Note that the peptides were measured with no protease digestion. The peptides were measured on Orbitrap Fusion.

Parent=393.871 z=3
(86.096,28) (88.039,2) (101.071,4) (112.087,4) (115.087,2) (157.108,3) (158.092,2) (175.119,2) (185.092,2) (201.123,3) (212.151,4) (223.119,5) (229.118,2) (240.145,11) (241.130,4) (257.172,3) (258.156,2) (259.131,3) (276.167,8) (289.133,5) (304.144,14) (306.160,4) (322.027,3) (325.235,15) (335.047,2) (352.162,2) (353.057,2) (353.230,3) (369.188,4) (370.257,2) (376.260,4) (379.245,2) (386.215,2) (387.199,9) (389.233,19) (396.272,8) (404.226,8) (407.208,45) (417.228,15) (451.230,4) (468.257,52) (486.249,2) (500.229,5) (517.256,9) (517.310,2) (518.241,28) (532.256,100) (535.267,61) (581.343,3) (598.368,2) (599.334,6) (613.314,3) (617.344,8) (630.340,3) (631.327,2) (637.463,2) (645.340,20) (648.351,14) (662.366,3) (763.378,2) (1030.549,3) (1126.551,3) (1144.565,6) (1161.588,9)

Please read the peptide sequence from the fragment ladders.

Precursor m/z 393.871, charge 3+, neutral mass 1178.591 Da.

y series, C-terminal residue first, counted from water plus a proton (19.018):
y2 306.160: +287.142 = a gap (could be M + R, or T + W, in either order)
y3 407.208: +101.048 = T
y4 535.267: +128.059 = Q
y5 648.351: +113.084 = L/I
y6 763.378: +115.027 = D
Step from the last y ion to MH+: 416.22 = a gap of unknown composition

b ions, from the N-terminus, starting at a proton (1.007):
b2 304.144: +303.137 = a gap (could be M(+15.99) + R, in either order)
b3 417.228: +113.084 = L/I
b4 532.256: +115.028 = D
b5 645.340: +113.084 = L/I
b ion 1030.549: +385.209 = a gap of unknown composition
From the last b ion to the whole peptide (MH+ - H2O): 131.04 = M

Between the cleavages of b 1030.549 and y 306.160, by the precursor mass: 156.10 = R

These steps get as far as <gap 303.137>LDLQTRM, leaving the gaps open. L is written for L/I.

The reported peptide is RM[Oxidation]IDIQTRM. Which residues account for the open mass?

RM[Oxidation] accounts for the 303.137 gap (calc. 303.137).
Total: 1178.590 Da calculated, 1178.591 Da from the precursor.

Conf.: 0.99
Identified fragments: 532.256 = b(4) | 535.267 = y(4) | 468.257 = b(4)-CH4SO | 407.208 = y(3) | 86.096 = imm. L/I | 518.241 = y(4)-NH3 | 645.340 = b(5) | 389.233 = a(3) | 417.228 = b(3) | 648.351 = y(5) | 304.144 = b(2) | 240.145 = b(2)-CH4SO | 517.256 = y(4)-H2O | 387.199 = b(6)(2+) | 617.344 = a(5) | 289.133 = y(2)-NH3 | 101.071 = imm. Q | 306.160 = y(2) | 112.087 = imm. R-NH3 | 581.343 = b(5)-CH4SO | 630.340 = y(5)-H2O | 201.123 = internal ID-CO | 1030.549 = b(8) | 259.131 = y(4)-H2O(2+) | 353.230 = b(3)-CH4SO | 88.039 = imm. D | 386.215 = internal QTR | 631.327 = y(5)-NH3 | 229.118 = internal ID | 258.156 = internal TR | 763.378 = y(6)